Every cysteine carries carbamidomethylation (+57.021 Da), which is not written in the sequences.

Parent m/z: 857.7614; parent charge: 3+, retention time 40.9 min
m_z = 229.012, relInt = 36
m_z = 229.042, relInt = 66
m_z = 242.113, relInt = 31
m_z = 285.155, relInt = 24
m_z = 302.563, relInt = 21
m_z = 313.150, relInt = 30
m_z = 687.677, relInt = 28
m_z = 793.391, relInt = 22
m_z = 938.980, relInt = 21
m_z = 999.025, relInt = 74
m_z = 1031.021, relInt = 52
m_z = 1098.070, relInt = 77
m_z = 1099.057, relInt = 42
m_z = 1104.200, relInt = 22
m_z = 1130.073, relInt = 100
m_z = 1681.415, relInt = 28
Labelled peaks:
y17++ 938.980
y19++ 1031.021
y21++ 1130.073
b3 242.113
b4 313.150
y19-CH4SO++ 999.025
y21-CH4SO++ 1098.070
a4 285.155
First choice: SPGAPTPSPM[+15.9949]VAQGTQTPHRPSTPR
Est. probability: 60%
Next best: none of these (confidence 40%)

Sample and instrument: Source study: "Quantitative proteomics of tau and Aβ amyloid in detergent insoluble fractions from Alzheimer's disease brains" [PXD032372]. The sample derives from Homo sapiens. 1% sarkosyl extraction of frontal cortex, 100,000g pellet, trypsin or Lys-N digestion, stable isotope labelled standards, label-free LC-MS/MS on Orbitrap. Experimental condition: material: frontal cortex; clinical group: Alzheimer's disease. Digestion was done with trypsin. These are HCD spectra acquired on Orbitrap Eclipse.